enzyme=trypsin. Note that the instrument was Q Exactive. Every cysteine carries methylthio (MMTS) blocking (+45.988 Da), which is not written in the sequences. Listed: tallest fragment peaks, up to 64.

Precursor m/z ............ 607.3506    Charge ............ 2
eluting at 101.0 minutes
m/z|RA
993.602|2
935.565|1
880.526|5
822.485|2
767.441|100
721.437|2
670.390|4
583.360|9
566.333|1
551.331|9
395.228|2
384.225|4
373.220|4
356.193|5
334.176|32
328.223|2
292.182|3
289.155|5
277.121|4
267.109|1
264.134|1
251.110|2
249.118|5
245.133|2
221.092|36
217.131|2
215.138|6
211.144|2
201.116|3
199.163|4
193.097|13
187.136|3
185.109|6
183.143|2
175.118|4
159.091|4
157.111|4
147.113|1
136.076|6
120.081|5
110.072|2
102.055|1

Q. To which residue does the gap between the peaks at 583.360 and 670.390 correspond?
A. Between the peaks lies a gap of 87.030, matching serine (S), for which the residue mass is 87.032.

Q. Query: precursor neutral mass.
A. 1212.687 Da, which is the difference m/z − 1.00728 multiplied by 2.

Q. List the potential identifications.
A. GYLIPSPLPTR [99%]

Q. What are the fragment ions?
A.
136.076: imm Y
175.118: y1
193.097: a2
211.144: internal-IP
221.092: b2
292.182: y5++
334.176: b3
356.193: y3-NH3
373.220: y3
384.225: y7++
395.228: internal-IPSP
566.333: y5-NH3
583.360: y5
670.390: y6
767.441: y7
880.526: y8
993.602: y9

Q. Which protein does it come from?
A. Calcium regulated heat stable protein 1 (CARHSP1, A0A8V0Z094), residues 74 to 84.

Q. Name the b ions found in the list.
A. b2 and b3.

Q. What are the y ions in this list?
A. y1, y3, y5, y6, y7, y8 and y9.

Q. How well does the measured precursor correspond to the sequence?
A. The error is 0.0 ppm, given a calculated m/z of 607.3506.